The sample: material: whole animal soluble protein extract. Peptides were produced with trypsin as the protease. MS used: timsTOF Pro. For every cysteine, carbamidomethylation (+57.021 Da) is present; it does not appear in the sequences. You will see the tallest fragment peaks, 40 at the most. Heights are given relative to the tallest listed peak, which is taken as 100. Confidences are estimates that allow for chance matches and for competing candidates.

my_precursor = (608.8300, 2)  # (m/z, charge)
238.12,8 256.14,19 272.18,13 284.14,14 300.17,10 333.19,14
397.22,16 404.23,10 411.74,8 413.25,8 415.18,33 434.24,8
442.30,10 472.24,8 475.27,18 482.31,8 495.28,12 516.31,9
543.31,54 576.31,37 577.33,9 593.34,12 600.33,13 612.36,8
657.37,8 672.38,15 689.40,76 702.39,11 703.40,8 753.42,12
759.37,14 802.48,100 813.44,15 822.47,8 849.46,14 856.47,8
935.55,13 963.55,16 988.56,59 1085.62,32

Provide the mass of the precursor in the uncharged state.
The neutral mass is 1215.645 Da, from (m/z − 1.00728) × 2.

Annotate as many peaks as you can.
256.14 internal-PW-CO | 284.14 internal-PW | 300.17 internal-WL | 333.19 y2 | 397.22 internal-PWL | 404.23 y3 | 413.25 internal-WLL | 415.18 b3 | 475.27 y4 | 543.31 y9++ | 576.31 y5 | 600.33 parent-NH3++ | 672.38 y6-NH3 | 689.40 y6 | 802.48 y7 | 813.44 b7 | 988.56 y8 | 1085.62 y9

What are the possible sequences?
{"MPWLLTAAWK": "confident"}

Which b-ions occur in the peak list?
b3 and b7.